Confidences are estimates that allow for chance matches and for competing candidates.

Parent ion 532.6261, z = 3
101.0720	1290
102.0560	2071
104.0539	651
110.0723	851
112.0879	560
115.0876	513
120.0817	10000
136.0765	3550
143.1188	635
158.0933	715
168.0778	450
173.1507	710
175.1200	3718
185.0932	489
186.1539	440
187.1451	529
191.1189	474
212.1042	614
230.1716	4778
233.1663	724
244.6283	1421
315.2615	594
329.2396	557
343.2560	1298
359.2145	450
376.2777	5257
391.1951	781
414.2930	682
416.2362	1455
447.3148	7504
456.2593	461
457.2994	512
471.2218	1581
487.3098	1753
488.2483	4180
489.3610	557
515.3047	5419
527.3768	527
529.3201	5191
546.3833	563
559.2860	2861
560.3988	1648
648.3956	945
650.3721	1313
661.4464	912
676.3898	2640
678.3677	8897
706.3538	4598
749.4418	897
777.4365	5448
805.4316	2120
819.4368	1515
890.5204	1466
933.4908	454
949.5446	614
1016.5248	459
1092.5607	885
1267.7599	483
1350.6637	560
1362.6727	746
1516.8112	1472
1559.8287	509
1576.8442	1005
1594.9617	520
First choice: [+229.1629]-EGVYVLFAPSER
Reliability: confident
PTMs: a TMT 6/10/11-plex tag on the N-terminus
Molecular formula: C71[13C]4H115N16[15N]O21
Precursor error: +0.4 ppm
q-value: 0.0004
Protein match: Pantothenate synthetase (panC, Q0K7I6)
Organism: Cupriavidus necator
Residues whose order the peaks leave open: S10-E11
Explained peaks: [(175.1200, "y1"), (391.1951, "y3"), (488.2483, "y4"), (244.6283, "y4 2+"), (559.2860, "y5"), (706.3538, "y6"), (819.4368, "y7"), (359.2145, "b1"), (416.2362, "b2"), (515.3047, "b3"), (678.3677, "b4"), (777.4365, "b5"), (890.5204, "b6"), (158.0933, "y1-NH3"), (471.2218, "y4-NH3"), (487.3098, "a3"), (650.3721, "a4"), (749.4418, "a5"), (185.0932, "internal-PS"), (102.0560, "imm. E"), (112.0879, "imm. R-NH3"), (120.0817, "imm. F"), (136.0765, "imm. Y"), (230.1716, "intact tag")]

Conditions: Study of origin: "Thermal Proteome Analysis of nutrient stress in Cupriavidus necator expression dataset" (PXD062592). The sample derives from Cupriavidus necator H16. Sample details: strain: H16; material: cells. The protease here was trypsin. Spectrometer: Q Exactive. Charge deconvolution was applied to those fragments whose charge was readable.